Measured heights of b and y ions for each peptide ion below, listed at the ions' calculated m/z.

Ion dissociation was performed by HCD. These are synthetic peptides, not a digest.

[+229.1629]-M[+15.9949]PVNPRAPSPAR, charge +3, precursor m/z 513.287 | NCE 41
175.119  100 y1
246.156  2 y2
264.150  7 y5^2
343.209  14 y3
377.206  20 b1
377.720  1 y7^2
426.246  25 y8^2
430.241  9 y4
470.765  3 b6^2
483.267  9 y9^2
506.284  2 b7^2
527.294  68 y5
532.802  3 y10^2
573.327  10 b3
581.328  82 y11^2
598.331  61 y6
682.371  1 b11^2
687.370  7 b4
851.485  2 y8
1161.649  2 y11

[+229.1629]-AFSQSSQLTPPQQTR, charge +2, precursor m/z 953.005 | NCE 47
175.119  38 y1
276.167  11 y2
301.207  100 b1
404.225  7 y3
448.276  43 b2
532.284  2 y4
535.308  24 b3
629.337  8 y5
663.366  20 b4
726.389  25 y6
750.398  12 b5
827.437  2 y7
837.430  9 b6
940.521  2 y8
965.489  11 b7
1078.573  2 b8

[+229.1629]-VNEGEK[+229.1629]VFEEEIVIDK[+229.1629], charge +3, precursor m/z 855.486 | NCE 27
329.239  21 b1
376.276  100 y1
443.282  4 b2
491.303  47 y2
558.327  14 b6^2
572.324  15 b3
604.387  58 y3
607.861  33 b7^2
629.346  3 b4
681.395  30 b8^2
703.455  63 y4
745.916  49 b9^2
758.388  7 b5
810.438  41 b10^2
816.539  26 y5
874.959  100 b11^2
904.034  12 y11^2
931.501  80 b12^2
945.582  11 y6
968.556  3 y12^2
981.035  61 b13^2
997.067  13 y13^2
1037.577  22 b14^2
1061.588  4 y14^2
1074.624  12 y7
1095.091  43 b15^2
1118.609  15 y15^2
1203.667  20 y8
1350.735  5 y9

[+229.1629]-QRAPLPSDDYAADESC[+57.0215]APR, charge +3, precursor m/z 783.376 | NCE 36
175.119  8 y1
257.669  3 b2^2
272.172  4 y2
293.187  2 b3^2
341.714  3 b4^2
398.256  13 b5^2
446.782  3 b6^2
503.239  2 y4
547.811  46 b8^2
590.271  15 y5
605.325  100 b9^2
686.857  23 b10^2
719.314  28 y6
722.375  23 b11^2
757.894  10 b12^2
795.504  10 b5
815.407  31 b13^2
834.341  19 y7
879.928  7 b14^2
905.378  27 y8
923.444  6 b15^2
976.415  19 y9
1038.978  3 b17^2
1139.479  24 y10
1209.642  6 b9
1254.505  16 y11
1456.564  6 y13
1553.617  4 y14

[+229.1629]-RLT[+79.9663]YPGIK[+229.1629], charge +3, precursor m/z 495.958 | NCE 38
193.639  30 b1^2
250.181  11 b2^2
322.221  35 y4^2
340.688  15 b3^2
376.276  72 y1
386.271  9 b1
489.360  24 y2
499.257  2 b6^2
499.355  5 b2
546.381  57 y3
643.434  100 y4
806.497  12 y5

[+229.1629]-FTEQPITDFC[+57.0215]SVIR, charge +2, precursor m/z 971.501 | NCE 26
175.119  30 y1
288.203  4 y2
377.239  44 b1
387.271  2 y3
478.286  20 b2
604.311  1 y10^2
607.329  59 b3
634.334  4 y5
735.387  100 b4
781.403  100 y6
832.440  4 b5
896.429  7 y7
945.524  18 b6
997.477  12 y8
1046.572  8 b7
1110.561  3 y9
1161.599  62 b8
1207.614  63 y10
1308.667  4 b9
1335.673  19 y11
1464.715  9 y12
1468.698  3 b10
1555.730  2 b11
1565.763  16 y13
1654.798  2 b12

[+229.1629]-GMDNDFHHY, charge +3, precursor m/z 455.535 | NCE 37
182.081  16 y1
228.603  4 y3^2
287.192  32 b1
302.137  6 y4^2
319.140  60 y2
359.651  2 y5^2
418.232  44 b2
456.199  16 y3
533.259  100 b3
603.267  4 y4
647.302  25 b4
718.294  3 y5
762.329  36 b5
909.397  8 b6

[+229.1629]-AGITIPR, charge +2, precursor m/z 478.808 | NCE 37
175.119  30 y1
272.172  29 y2
301.207  13 b1
358.229  13 b2
385.256  6 y3
471.313  36 b3
486.303  9 y4
572.361  100 b4
599.388  3 y5
656.409  22 y6
685.445  39 b5